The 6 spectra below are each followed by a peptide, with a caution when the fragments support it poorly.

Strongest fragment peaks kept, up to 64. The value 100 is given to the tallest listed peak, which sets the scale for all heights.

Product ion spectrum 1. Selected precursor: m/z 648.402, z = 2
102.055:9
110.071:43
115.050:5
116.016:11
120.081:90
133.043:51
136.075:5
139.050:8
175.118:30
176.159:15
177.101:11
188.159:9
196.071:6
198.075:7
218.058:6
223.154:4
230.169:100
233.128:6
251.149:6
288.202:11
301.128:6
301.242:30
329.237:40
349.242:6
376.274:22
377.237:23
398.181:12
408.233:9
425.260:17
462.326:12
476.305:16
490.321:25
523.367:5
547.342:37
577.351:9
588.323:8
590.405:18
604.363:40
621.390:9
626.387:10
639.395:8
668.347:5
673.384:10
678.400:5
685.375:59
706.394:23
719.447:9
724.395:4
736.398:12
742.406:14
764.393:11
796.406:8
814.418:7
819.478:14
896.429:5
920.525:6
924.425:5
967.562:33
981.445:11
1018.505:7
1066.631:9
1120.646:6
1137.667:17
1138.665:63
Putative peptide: [TMT6plex]-VFTELTK[TMT6plex]
Posterior probability: 80%
Close rivals: another sequence or form, probability 20%
Observed mass: 1294.789 Da
Marked peaks: whole tag at 230.169, Imm-F at 120.081, b1 at 329.237, y6 at 967.562, a1 at 301.242, b4 at 706.394, y1 at 376.274, y3 at 590.405, b2 at 476.305, b5 at 819.478, b3 at 577.351, y4 at 719.447, Imm-E at 102.055, p-H2O²⁺ at 639.395, b6 at 920.525, a4 at 678.400

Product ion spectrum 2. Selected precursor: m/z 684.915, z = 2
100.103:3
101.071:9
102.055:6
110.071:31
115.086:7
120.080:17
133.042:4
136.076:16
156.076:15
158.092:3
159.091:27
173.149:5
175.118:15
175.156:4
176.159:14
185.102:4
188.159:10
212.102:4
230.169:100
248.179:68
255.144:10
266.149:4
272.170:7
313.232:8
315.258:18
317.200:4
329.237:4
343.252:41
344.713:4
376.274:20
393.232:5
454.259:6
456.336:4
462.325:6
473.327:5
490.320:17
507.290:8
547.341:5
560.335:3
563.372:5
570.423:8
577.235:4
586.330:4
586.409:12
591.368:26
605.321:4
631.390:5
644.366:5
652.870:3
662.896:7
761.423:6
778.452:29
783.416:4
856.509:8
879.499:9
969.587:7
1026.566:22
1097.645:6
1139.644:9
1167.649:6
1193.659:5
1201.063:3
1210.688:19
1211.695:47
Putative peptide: [TMT6plex]-LFTPPALQPR
Posterior probability: 90%
Bond coverage: 7 of 9
Observed mass: 1367.815 Da
Residues whose order the peaks leave open: P4-A6
Marked peaks: whole tag at 230.169, b1 at 343.252, y7 at 778.452, b3 at 591.368, y9 at 1026.566, a1 at 315.258, b2 at 490.320, Imm-F at 120.080, y1 at 175.118, y2-NH3 at 255.144, y8 at 879.499, Imm-Q at 101.071, int. PPALQ at 507.290, b6 at 856.509, b7 at 969.587, y2 at 272.170, y7-NH3 at 761.423, a2 at 462.325, b8 at 1097.645, a3 at 563.372, int. PPA at 266.149, y1-NH3 at 158.092

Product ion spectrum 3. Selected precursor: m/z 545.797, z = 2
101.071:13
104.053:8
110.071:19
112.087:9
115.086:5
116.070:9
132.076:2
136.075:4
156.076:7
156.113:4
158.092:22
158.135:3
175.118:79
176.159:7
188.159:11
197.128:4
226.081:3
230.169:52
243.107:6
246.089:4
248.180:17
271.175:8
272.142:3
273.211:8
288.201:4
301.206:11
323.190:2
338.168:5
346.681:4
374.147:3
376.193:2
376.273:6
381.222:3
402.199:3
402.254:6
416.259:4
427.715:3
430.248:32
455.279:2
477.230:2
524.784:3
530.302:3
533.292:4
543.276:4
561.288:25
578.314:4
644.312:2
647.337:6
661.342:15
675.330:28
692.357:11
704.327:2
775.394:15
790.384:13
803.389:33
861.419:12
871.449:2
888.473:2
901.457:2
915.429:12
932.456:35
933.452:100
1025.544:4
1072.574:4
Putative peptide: [TMT6plex]-AEC[Carbamidomethyl]VNLR
Posterior probability: 50%
Close rivals: another sequence or form, probability 50%
Observed mass: 1089.579 Da
Marked peaks: y1 at 175.118, whole tag at 230.169, b5 at 803.389, b2 at 430.248, y1-NH3 at 158.092, y5 at 661.342, a5 at 775.394, y6 at 790.384, b1 at 301.206, Imm-R-NH3 at 112.087, a1 at 273.211, y2-NH3 at 271.175, y2 at 288.201, int. C[Carbamidomethyl]VN at 374.147, y5-NH3 at 644.312

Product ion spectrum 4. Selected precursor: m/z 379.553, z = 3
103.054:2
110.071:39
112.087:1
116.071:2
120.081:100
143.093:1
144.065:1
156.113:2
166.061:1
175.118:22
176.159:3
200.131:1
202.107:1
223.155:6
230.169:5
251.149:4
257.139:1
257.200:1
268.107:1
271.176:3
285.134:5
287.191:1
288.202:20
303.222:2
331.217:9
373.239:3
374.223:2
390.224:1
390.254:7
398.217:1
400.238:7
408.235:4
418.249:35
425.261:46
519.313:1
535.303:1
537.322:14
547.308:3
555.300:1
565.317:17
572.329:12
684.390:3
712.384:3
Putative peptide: [TMT6plex]-TSFFHIR
Posterior probability: 95%
Bond coverage: 6 of 6
Observed mass: 1135.637 Da
Residues whose order the peaks leave open: none
Marked peaks: Imm-F at 120.081, y3 at 425.261, Imm-H at 110.071, b2 at 418.249, y1 at 175.118, y2 at 288.202, b3 at 565.317, a3 at 537.322, y4 at 572.329, b1 at 331.217, a2 at 390.254, b2-H2O at 400.238, int. HI-CO at 223.155, whole tag at 230.169, int. FH at 285.134, int. HI at 251.149, y3-NH3 at 408.235, b3-H2O at 547.308, a4 at 684.390, b4 at 712.384, y2-NH3 at 271.176, a1 at 303.222, int. FH-CO at 257.139, int. FHI at 398.217, Imm-R-NH3 at 112.087, y4-NH3 at 555.300

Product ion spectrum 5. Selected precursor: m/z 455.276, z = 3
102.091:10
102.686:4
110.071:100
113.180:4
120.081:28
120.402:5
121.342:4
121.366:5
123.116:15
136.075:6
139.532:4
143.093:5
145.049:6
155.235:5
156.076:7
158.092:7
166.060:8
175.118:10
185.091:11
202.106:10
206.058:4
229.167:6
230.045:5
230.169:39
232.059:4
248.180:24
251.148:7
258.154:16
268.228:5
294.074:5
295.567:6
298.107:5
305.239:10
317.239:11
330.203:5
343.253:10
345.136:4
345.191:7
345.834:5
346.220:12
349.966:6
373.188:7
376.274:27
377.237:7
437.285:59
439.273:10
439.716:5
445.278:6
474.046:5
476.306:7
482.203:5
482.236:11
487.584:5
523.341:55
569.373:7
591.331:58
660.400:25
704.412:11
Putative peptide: [TMT6plex]-FVDIHFK[TMT6plex]
Posterior probability: 85%
Close rivals: another sequence or form, probability 15%
Bond coverage: 6 of 6
Observed mass: 1362.806 Da
Residues whose order the peaks leave open: none
Marked peaks: Imm-H at 110.071, b3 at 591.331, y2 at 523.341, whole tag at 230.169, Imm-F at 120.081, y1 at 376.274, y3 at 660.400, b4 at 704.412, b1 at 377.237, b2 at 476.306, int. IH at 251.148

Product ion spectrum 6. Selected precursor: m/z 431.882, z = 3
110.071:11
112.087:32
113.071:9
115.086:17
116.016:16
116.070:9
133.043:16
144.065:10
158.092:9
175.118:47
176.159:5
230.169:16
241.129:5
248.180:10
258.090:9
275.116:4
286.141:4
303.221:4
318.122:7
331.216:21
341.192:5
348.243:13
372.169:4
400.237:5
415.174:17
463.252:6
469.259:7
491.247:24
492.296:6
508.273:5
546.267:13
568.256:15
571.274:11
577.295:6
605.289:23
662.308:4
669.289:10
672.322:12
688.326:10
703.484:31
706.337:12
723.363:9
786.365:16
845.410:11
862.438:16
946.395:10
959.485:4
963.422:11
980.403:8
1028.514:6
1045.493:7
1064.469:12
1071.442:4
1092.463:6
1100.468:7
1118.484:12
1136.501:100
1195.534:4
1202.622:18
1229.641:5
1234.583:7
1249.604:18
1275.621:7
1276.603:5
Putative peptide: no confident match
Observed mass: 1292.624 Da

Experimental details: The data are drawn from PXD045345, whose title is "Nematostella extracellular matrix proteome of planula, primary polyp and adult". The sample was prepared from Nematostella vectensis. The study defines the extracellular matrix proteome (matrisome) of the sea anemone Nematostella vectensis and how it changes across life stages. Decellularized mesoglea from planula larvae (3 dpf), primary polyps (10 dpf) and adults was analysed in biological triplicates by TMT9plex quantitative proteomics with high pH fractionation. Peptides were produced with trypsin as the protease. The instrument was Q Exactive.